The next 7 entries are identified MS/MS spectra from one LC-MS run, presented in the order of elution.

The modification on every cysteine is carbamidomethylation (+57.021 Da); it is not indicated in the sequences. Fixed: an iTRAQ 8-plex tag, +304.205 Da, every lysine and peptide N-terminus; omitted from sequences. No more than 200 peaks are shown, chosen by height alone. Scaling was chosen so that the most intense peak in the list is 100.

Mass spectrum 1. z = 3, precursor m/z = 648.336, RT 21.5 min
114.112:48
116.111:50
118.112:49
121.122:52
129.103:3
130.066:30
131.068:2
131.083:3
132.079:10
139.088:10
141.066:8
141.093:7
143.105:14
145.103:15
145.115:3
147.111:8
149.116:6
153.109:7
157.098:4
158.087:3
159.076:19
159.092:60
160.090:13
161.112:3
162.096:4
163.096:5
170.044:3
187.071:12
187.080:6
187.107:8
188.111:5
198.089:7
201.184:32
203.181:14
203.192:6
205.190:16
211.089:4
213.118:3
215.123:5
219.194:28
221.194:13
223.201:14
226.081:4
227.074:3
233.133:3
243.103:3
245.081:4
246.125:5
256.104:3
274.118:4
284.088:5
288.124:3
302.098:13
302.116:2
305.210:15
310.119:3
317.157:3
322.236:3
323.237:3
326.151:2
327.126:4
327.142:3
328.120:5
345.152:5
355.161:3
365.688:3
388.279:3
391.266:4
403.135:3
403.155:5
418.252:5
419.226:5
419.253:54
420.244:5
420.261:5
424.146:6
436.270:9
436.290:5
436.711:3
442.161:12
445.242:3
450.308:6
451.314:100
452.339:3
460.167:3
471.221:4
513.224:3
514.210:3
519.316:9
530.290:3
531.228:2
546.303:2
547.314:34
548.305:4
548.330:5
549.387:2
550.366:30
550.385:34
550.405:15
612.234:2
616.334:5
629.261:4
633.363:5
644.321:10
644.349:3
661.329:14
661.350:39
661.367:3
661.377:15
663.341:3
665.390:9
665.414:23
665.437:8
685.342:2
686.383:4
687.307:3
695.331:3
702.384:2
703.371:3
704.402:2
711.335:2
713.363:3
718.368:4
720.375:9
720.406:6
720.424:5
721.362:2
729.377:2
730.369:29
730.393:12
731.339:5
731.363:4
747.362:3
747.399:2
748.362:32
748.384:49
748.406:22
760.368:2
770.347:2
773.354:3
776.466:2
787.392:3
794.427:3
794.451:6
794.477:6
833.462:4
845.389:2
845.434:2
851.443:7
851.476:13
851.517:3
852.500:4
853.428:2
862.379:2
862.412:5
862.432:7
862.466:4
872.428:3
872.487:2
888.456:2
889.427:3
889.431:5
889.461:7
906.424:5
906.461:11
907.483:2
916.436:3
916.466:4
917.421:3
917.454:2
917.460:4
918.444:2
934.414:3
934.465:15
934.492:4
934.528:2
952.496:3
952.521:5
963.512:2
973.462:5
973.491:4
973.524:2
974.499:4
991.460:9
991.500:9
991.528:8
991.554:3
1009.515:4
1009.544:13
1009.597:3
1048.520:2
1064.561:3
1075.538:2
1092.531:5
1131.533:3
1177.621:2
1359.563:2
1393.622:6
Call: NQNSWGTGEDVK [almost certain, 99%]
Modifications: only the fixed ones
Formula: C69[13C]14H131N23[15N]2O28
Monoisotopic mass: 1942.0006 Da
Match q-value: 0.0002
Residues the ladder does not order: none
Interpreted peaks: 114.11 reporter | 116.11 reporter | 118.11 reporter | 121.12 reporter | 141.07 internal GT-H2O | 159.08 internal GT | 159.09 imm. W | 187.07 internal GE | 246.13 internal SW-CO | 274.12 internal SW | 284.09 internal GED-H2O | 302.10 internal GED | 305.21 whole tag | 327.14 internal WGT-H2O | 345.15 internal WGT | 419.25 b1 | 451.31 y1 | 519.32 a2 | 530.29 b2-NH3 | 547.31 b2 | 550.39 y2 | 633.36 a3 | 644.32 b3-NH3 | 661.35 b3 | 665.41 y3 | 730.37 b4-H2O | 731.36 b4-NH3 | 748.38 b4 | 794.45 y4 | 833.46 y5-H2O | 851.48 y5 | 916.47 b5-H2O | 934.47 b5 | 952.52 y6 | 973.46 b6-H2O | 991.50 b6 | 991.53 y7-H2O | 1009.54 y7 | 1092.53 b7 | 1131.53 b8-H2O | 1177.62 y8-H2O | 1393.62 b10

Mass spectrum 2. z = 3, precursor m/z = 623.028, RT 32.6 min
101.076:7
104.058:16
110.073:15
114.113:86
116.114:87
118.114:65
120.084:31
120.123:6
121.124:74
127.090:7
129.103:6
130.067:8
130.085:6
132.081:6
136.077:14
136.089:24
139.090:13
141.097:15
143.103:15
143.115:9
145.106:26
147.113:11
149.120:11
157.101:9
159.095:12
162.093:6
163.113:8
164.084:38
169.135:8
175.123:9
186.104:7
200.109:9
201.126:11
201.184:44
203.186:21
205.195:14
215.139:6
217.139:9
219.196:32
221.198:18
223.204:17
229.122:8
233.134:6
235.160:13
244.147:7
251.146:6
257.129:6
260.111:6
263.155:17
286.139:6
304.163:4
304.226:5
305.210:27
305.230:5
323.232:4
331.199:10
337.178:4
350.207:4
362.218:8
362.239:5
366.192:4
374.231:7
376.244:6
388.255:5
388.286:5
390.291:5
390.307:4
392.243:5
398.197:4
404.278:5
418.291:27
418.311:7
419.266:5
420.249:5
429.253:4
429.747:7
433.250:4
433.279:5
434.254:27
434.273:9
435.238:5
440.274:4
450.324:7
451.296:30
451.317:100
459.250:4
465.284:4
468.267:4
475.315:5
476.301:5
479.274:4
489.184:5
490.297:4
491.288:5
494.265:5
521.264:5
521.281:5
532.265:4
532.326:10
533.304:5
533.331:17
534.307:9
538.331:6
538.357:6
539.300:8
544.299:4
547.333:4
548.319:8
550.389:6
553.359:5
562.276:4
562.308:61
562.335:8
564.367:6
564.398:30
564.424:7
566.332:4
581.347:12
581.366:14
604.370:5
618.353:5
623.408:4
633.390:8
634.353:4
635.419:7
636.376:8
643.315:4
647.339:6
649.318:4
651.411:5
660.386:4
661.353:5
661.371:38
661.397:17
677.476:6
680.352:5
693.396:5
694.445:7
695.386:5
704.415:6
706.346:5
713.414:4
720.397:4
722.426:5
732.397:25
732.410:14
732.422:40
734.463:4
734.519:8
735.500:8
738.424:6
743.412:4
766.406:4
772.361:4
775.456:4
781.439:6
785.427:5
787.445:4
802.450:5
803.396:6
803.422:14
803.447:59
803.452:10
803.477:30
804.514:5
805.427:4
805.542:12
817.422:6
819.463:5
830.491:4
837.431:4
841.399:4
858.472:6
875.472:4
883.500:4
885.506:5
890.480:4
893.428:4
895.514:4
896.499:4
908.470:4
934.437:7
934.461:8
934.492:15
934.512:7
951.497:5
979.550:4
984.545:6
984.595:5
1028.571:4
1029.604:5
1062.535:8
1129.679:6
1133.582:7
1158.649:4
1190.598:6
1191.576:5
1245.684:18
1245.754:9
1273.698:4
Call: EQVAAMQAGLLK [almost certain, 99%]
Modifications: only the fixed ones
Formula: C68[13C]14H143N21[15N]2O23S
Monoisotopic mass: 1866.0858 Da
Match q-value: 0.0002
Residues the ladder does not order: none
Interpreted peaks: 114.11 reporter | 116.11 reporter | 118.11 reporter | 120.12 reporter | 305.21 whole tag | 434.25 b1 | 451.32 y1 | 534.31 a2 | 544.30 b2-H2O | 562.31 b2 | 564.40 y2 | 633.39 a3 | 661.37 b3 | 677.48 y3 | 704.42 a4 | 732.42 b4 | 734.52 y4 | 775.46 a5 | 785.43 b5-H2O | 803.45 b5 | 805.54 y5 | 934.49 b6 | 1062.54 b7 | 1133.58 b8 | 1190.60 b9

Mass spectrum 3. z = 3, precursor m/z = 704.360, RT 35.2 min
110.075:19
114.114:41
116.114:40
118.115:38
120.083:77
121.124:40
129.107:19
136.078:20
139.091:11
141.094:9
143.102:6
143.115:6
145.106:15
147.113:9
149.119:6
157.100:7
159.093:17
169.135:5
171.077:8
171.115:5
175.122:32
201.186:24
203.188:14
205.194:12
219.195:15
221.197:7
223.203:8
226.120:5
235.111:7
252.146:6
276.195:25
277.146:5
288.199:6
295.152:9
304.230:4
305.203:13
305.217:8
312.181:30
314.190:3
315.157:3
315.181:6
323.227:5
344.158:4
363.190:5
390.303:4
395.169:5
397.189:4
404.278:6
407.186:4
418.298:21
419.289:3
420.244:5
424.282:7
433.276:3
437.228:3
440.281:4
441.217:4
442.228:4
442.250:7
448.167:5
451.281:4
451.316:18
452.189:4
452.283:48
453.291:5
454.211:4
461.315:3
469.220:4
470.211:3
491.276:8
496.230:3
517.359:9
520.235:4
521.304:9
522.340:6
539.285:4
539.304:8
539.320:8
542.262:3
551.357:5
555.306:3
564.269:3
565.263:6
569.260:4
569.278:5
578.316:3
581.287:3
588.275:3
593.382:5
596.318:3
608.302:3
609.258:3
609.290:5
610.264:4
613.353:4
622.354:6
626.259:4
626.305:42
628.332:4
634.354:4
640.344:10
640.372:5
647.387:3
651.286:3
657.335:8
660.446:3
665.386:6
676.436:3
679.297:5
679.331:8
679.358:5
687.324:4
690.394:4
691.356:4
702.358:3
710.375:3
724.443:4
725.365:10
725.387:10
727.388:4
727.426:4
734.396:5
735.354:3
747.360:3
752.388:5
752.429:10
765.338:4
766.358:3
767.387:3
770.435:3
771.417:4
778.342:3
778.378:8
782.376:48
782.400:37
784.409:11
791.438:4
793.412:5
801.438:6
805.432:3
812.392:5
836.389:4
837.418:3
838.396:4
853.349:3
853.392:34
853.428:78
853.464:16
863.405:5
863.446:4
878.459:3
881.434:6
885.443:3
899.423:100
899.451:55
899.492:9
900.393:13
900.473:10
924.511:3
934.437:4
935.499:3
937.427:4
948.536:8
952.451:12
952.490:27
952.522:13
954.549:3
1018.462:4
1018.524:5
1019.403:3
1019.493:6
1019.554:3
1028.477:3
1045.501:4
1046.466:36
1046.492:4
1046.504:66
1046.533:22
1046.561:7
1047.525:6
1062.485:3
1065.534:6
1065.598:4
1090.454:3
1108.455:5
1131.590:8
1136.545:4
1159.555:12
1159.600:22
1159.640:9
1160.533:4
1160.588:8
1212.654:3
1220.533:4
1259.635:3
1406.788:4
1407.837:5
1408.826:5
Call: FSTSGDFLVAGVGQEHR [almost certain, 99%]
Modifications: only the fixed ones
Formula: C86[13C]7H143N26[15N]O29
Monoisotopic mass: 2110.0750 Da
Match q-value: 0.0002
Residues the ladder does not order: none
Interpreted peaks: 114.11 reporter | 116.11 reporter | 118.12 reporter | 175.12 y1 | 295.15 y2-NH3 | 312.18 y2 | 363.19 y6++ | 395.17 internal QEH | 424.28 a1 | 441.22 y3 | 452.19 internal GQEH | 452.28 b1 | 521.30 b2-H2O | 539.32 b2 | 569.28 y4 | 608.30 y5-H2O | 622.35 b3-H2O | 626.31 y5 | 640.37 b3 | 725.37 y6 | 727.39 b4 | 778.38 y15-NH3++ | 782.40 y7 | 784.41 b5 | 836.39 y8-NH3 | 853.43 y8 | 881.43 b6-H2O | 899.45 b6 | 952.49 y9 | 1018.52 a7 | 1046.50 b7 | 1065.60 y10 | 1159.60 b8 | 1212.65 y11

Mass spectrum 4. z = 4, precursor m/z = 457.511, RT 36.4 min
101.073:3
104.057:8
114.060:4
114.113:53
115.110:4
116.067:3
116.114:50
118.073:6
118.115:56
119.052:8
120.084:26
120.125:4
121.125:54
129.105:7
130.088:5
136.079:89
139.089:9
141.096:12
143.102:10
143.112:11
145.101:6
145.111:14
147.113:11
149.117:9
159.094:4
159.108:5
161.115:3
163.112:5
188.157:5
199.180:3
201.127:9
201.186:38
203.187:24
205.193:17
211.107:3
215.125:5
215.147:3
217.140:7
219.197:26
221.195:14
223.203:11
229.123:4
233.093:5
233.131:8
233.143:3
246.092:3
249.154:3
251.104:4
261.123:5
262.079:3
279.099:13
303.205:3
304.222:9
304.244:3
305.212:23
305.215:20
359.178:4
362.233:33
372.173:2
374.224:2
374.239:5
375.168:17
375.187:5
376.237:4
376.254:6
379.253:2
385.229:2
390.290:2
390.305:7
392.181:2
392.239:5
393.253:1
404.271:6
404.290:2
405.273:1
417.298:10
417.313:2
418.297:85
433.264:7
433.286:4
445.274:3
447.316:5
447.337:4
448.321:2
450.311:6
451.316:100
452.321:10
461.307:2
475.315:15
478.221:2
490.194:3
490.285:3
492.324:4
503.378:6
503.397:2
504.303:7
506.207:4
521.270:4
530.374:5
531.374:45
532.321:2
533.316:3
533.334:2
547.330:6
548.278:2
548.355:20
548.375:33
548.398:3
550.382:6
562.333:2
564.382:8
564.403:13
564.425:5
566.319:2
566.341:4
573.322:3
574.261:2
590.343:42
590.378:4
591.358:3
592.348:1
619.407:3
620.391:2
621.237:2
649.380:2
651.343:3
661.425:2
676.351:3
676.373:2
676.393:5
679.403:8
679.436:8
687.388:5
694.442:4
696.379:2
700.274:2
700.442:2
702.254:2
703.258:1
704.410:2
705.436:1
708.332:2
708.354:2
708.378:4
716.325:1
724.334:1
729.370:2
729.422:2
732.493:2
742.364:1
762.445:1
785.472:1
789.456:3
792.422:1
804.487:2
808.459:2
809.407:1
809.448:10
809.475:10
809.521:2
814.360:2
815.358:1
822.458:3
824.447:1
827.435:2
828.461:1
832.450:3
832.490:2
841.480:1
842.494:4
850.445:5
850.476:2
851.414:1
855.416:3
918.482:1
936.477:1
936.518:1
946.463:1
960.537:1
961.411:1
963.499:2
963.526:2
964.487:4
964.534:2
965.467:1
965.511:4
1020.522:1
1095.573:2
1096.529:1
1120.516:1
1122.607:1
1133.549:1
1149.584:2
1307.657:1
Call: GLDPYNMLAPK [almost certain, 99%]
Modifications: only the fixed ones
Formula: C69[13C]14H135N19[15N]2O22S
Monoisotopic mass: 1826.0222 Da
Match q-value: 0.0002
Residues the ladder does not order: none
Interpreted peaks: 114.11 reporter | 115.11 reporter | 116.11 reporter | 118.12 reporter | 136.08 imm. Y | 305.21 whole tag | 362.23 b1 | 447.32 a2 | 448.32 a2 13C | 451.32 y1 | 452.32 y1 13C | 475.32 b2 | 490.19 internal DPYN | 506.21 internal PYNM | 548.38 y2 | 590.34 b3 | 619.41 y3 | 687.39 b4 | 732.49 y4 | 822.46 a5 | 832.45 b5-H2O | 850.45 b5 | 960.54 y6-NH3 | 964.49 b6

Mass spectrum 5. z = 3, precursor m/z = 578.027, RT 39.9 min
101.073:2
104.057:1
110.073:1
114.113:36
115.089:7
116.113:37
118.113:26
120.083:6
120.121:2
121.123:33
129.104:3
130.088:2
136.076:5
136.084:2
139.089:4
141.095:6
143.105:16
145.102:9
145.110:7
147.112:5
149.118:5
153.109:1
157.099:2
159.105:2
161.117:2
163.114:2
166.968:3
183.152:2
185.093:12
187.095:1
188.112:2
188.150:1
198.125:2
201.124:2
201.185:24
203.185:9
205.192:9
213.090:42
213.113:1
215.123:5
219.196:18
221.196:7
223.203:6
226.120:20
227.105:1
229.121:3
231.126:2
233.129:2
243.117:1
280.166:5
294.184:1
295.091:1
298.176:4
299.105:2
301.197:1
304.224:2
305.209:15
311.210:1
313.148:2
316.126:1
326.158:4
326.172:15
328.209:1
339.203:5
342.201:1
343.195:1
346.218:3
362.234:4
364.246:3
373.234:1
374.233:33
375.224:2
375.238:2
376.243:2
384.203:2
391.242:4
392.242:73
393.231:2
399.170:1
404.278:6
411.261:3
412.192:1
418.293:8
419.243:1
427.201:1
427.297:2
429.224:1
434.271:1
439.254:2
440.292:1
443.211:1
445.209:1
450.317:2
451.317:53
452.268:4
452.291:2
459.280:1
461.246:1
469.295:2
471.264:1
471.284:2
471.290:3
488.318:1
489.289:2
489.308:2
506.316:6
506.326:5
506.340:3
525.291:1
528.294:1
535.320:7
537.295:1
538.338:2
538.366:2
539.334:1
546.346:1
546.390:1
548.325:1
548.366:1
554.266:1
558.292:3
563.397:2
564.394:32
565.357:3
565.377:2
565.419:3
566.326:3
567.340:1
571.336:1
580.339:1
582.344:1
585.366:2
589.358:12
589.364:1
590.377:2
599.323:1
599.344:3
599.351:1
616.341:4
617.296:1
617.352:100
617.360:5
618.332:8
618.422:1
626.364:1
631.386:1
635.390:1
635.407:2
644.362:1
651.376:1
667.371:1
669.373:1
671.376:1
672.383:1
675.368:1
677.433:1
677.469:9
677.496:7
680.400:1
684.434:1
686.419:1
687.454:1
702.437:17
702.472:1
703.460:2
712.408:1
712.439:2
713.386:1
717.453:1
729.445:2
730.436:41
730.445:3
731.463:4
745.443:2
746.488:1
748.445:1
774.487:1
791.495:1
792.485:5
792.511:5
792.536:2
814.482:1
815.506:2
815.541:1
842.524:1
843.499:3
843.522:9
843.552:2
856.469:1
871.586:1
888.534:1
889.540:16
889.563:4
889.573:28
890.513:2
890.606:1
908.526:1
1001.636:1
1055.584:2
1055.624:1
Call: SPQILPDILK [almost certain, 99%]
Modifications: only the fixed ones
Formula: C66[13C]14H138N18[15N]2O21
Monoisotopic mass: 1731.0756 Da
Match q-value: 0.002
Residues the ladder does not order: none
Interpreted peaks: 114.11 reporter | 116.11 reporter | 118.11 reporter | 120.12 reporter | 305.21 whole tag | 339.20 internal PQI | 342.20 internal DIL | 364.25 a1 | 392.24 b1 | 439.25 internal ILPD | 451.32 y1 | 471.29 b2-H2O | 489.29 b2 | 546.39 y2-H2O | 564.39 y2 | 589.36 a3 | 599.34 b3-H2O | 617.35 b3 | 677.50 y3 | 702.44 a4 | 712.44 b4-H2O | 730.44 b4 | 774.49 y4-H2O | 792.51 y4 | 843.52 b5 | 889.56 y5 | 1055.58 b7

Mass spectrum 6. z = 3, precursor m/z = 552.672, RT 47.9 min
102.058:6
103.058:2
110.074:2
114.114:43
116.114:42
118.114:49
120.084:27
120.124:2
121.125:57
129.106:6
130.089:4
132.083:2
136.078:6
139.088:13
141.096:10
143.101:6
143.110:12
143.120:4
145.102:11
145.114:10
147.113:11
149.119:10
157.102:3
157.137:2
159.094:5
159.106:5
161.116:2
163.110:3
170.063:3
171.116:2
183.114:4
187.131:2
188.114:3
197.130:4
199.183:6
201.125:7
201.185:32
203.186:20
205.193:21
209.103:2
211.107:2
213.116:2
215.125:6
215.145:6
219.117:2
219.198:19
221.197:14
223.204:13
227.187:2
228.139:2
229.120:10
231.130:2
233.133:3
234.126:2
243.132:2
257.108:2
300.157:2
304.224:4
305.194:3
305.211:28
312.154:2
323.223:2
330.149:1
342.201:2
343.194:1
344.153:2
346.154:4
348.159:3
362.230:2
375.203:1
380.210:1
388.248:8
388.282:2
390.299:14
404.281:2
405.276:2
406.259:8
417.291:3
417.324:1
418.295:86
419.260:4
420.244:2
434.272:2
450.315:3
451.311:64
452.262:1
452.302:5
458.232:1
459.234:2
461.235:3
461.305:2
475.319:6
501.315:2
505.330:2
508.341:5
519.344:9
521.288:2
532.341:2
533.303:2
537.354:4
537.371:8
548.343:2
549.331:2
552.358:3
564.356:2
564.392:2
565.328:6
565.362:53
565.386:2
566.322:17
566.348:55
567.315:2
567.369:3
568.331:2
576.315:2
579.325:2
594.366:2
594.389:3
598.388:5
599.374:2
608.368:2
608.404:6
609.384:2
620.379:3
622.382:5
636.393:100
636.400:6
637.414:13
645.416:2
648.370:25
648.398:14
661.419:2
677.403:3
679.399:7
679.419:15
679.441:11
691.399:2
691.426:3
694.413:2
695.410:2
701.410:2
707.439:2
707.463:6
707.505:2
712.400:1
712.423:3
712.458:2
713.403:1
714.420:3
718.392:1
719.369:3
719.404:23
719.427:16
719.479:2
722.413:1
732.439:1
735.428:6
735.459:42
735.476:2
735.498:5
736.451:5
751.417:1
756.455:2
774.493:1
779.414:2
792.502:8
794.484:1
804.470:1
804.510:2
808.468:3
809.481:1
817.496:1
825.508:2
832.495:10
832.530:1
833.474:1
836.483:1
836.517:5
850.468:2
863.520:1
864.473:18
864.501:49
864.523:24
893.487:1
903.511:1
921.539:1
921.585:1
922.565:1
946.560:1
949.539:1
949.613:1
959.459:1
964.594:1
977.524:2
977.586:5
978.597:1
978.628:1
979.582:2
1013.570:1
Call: IFAVEILDK [almost certain, 99%]
Modifications: only the fixed ones
Formula: C64[13C]14H130N16[15N]2O20
Monoisotopic mass: 1655.0119 Da
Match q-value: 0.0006
Residues the ladder does not order: none
Interpreted peaks: 114.11 reporter | 116.11 reporter | 118.11 reporter | 305.21 whole tag | 342.20 internal VEI | 388.25 y4-NH3++ | 390.30 a1 | 418.30 b1 | 451.31 y1 | 537.37 a2 | 548.34 y2-H2O | 565.36 b2 | 566.35 y2 | 608.40 a3 | 636.40 b3 | 661.42 y3-H2O | 679.42 y3 | 735.46 b4 | 774.49 y4-H2O | 792.50 y4 | 836.52 a5 | 864.52 b5 | 921.54 y5 | 977.59 b6 | 978.60 b6 13C

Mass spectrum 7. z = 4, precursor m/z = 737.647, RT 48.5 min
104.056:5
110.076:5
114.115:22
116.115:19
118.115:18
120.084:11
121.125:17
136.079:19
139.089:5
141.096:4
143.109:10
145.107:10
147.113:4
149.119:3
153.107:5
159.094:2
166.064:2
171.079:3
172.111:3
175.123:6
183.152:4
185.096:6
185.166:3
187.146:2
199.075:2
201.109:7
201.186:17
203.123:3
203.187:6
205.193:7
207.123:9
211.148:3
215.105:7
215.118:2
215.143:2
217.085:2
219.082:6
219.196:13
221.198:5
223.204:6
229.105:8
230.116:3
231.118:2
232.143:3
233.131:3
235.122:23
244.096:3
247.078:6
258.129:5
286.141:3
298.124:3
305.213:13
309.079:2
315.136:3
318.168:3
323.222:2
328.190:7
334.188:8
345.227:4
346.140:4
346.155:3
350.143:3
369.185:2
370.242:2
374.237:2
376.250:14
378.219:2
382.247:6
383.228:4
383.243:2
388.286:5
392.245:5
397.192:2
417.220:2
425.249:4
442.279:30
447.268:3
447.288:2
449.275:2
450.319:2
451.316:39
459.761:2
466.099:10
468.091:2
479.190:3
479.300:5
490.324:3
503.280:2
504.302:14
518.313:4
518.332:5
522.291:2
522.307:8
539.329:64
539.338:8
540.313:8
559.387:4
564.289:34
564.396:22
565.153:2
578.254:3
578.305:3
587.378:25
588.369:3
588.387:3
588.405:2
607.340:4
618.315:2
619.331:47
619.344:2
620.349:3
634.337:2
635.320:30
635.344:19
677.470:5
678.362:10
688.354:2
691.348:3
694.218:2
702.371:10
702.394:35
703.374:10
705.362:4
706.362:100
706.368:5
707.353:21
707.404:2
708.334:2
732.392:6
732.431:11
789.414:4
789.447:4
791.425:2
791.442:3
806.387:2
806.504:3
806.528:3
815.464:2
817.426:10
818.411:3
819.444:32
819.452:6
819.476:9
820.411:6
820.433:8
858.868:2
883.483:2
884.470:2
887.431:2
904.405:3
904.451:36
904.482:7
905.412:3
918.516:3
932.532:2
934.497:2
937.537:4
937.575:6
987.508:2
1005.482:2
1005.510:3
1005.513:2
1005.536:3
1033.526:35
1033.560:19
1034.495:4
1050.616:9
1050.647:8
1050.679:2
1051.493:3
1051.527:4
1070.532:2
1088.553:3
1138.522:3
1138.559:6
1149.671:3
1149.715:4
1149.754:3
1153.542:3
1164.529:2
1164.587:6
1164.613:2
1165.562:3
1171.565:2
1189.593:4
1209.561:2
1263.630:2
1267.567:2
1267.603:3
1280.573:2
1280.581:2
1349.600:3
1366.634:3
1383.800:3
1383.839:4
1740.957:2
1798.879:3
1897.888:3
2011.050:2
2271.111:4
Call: AQDLGDTTTLEDPHVIMEILK [almost certain, 99%]
Modifications: only the fixed ones
Formula: C115[13C]14H215N31[15N]2O42S
Monoisotopic mass: 2946.5833 Da
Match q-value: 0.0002
Residues the ladder does not order: L10-D12, P13-H14
Interpreted peaks: 114.12 reporter | 116.12 reporter | 118.12 reporter | 305.21 whole tag | 376.25 b1 | 451.32 y1 | 504.30 b2 | 564.40 y2 | 619.33 b3 | 732.43 b4 | 789.45 b5 | 806.53 y4 | 887.43 b6-NH3 | 904.48 b6 | 937.58 y5 | 987.51 b7-H2O | 1005.51 b7 | 1050.65 y6 | 1088.55 b8-H2O | 1149.72 y7 | 1189.59 b9-H2O | 1383.84 y9 | 1740.96 y12 | 1798.88 b14 | 2011.05 b16 | 2271.11 b18

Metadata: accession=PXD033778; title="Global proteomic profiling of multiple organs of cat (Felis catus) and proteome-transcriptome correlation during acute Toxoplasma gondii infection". Organism of origin: Felis catus. Experimental condition: time: 7 days post-infection. Digested with trypsin. Note that the instrument was TripleTOF 5600.